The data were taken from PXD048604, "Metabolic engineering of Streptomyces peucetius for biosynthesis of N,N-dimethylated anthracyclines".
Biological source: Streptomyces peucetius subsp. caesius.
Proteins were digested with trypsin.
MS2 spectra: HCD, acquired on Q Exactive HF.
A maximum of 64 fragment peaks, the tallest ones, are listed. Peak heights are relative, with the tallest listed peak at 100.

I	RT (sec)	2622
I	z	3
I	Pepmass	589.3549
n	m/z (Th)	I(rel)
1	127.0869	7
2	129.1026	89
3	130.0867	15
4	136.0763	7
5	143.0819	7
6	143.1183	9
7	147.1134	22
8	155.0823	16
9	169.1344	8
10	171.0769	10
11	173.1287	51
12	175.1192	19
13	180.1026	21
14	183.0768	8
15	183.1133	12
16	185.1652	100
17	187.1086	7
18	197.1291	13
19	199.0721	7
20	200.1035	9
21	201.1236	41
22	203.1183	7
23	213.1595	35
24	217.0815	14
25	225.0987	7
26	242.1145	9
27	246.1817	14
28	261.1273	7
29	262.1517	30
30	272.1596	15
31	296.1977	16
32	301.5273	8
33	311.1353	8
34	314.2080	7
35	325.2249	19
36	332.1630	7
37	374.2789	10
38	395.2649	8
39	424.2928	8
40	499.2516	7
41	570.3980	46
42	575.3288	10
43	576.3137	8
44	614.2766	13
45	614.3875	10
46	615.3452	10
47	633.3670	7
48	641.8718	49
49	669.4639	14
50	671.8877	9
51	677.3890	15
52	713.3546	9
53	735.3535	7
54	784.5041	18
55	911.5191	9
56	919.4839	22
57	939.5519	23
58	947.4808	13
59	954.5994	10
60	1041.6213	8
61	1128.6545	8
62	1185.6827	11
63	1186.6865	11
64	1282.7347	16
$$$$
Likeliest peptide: LVTVAPGSSGIDVPVKVK [high, 99%]
Molecular formula: C80H140N20O24
Intensity explained: 67%
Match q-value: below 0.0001
Peak assignments:
127.09	int PG-CO
129.10	y_1-H2O
130.09	y_1-NH3
147.11	y_1
155.08	int PG
169.13	int VP-CO
173.13	int VT-CO
183.11	int VT-H2O
185.17	a_2
197.13	int VP
201.12	int VT
213.16	b_2
242.11	int PGS
246.18	y_2
272.16	int TVA
296.20	b_3-H2O
314.21	b_3
325.22	int PVK
374.28	y_3
395.26	b_4-H2O
424.29	int VPVK
499.25	int PGSSGI
570.40	y_5
633.37	y_13-NH3(2+)
641.87	y_13(2+)
669.46	y_6
677.39	y_14(2+)
954.60	y_9
1041.62	y_10
1128.65	y_11
1185.68	y_12
1186.69	y_12 isotope
1282.73	y_13